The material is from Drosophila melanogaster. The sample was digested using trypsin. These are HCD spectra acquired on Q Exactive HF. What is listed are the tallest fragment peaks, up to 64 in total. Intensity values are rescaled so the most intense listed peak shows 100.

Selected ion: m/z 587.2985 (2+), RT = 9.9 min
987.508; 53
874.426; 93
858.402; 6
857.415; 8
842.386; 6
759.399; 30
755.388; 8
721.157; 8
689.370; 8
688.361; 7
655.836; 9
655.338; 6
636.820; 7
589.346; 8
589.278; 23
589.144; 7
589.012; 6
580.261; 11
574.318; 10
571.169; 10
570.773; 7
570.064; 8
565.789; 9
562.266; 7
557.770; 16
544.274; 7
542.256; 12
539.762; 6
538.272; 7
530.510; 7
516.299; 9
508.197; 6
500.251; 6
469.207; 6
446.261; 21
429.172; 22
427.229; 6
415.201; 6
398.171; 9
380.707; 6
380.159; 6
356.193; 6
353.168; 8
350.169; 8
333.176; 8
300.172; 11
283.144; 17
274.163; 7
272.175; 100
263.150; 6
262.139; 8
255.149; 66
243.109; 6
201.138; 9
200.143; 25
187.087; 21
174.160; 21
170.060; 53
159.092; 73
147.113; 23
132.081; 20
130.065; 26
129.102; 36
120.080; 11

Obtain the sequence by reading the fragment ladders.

The 2+ precursor ion, m/z 587.2985, has neutral mass 1172.582 Da.

y series, reading in from the C-terminus, initial value water plus a proton (19.018):
y1 147.113: +128.095 = K
y2 262.139: +115.026 = D
y3 333.176: +71.037 = A
y4 446.261: +113.085 = L/I
y5 574.318: +128.057 = Q
y6 688.361: +114.043 = N
y7 759.399: +71.038 = A
y8 874.426: +115.027 = D
y9 987.508: +113.082 = L/I
Taking the last y ion from MH+ leaves 186.08 = W

b fragments, read from the N-terminus, starting with one proton (1.007):
b2 300.172: +299.165 = a gap that fits L/I + W (order open)
b3 415.201: +115.029 = D

Matched peptide: WLDANQLADK. Calculated mass: 1172.583 Da. The mass differences alone cannot distinguish L from I.

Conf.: firm
Matched peaks: 129.10: y1-18 | 147.11: y1 | 159.09: Imm-W | 243.11: NQ internal | 262.14: y2 | 272.18: a2 | 300.17: b2 | 333.18: y3 | 356.19: NQL internal | 415.20: b3 | 427.23: ANQL internal | 429.17: DANQ internal | 446.26: y4 | 574.32: y5 | 688.36: y6 | 759.40: y7 | 874.43: y8 | 987.51: y9